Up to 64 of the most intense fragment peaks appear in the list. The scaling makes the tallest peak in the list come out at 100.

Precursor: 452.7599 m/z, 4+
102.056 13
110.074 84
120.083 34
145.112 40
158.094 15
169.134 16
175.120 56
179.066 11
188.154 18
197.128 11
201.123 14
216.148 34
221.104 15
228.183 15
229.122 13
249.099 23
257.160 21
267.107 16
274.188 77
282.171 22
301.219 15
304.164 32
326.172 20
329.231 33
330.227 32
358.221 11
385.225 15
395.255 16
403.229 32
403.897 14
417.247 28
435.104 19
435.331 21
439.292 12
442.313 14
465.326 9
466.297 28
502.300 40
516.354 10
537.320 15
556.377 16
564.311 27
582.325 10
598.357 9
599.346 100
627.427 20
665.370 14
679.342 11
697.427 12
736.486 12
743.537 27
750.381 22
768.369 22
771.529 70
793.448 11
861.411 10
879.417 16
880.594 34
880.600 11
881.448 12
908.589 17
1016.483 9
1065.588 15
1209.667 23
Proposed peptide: (+144.10)-ALIGK(+144.10)HEGDPVEVR (confidence 0.95); else (+144.10)-ALIGK(+144.10)HQGDPVEVR picked at isotope +1 (confidence 0.05)
Molecular formula: C74[13C]6H134N22[15N]2O23 | Monoisotopic mass: 1807.0196 Da | Precursor error: -5.0 ppm | Share of listed intensity explained: 57% | Cleavages seen: 10 of 13 | Neutral mass: 1807.010 Da
Peaks accounted for under the best match: y1 (175.120); y2 (274.188); y3 (403.229); y4 (502.300); y5 (599.346); b1 (216.148); b2 (329.231); b3 (442.313); b5 (771.529); b6 (908.589); b9 (1209.667); b9+++ (403.897); y1-NH3 (158.094); y2-NH3 (257.160); y3-H2O (385.225); y5-NH3 (582.325); a1 (188.154); a5 (743.537); a6 (880.594); int. PV-CO (169.134); int. PV (197.128); int. HE-H2O (249.099); int. HE (267.107); int. PVE (326.172); int. GK(+144.10) (330.227); imm. H (110.074)

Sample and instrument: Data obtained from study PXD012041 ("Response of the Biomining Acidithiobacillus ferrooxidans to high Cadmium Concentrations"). Species: Acidithiobacillus ferrooxidans ATCC 53993. The sample: strain: ATCC 53993; material: cells; itraq mix: control (114), adapted to 100 mM CdSO4 (115), 60 min shock in 75 mM CdSO4 (116). Protease for the digest: trypsin. MS/MS acquired on TripleTOF 5600.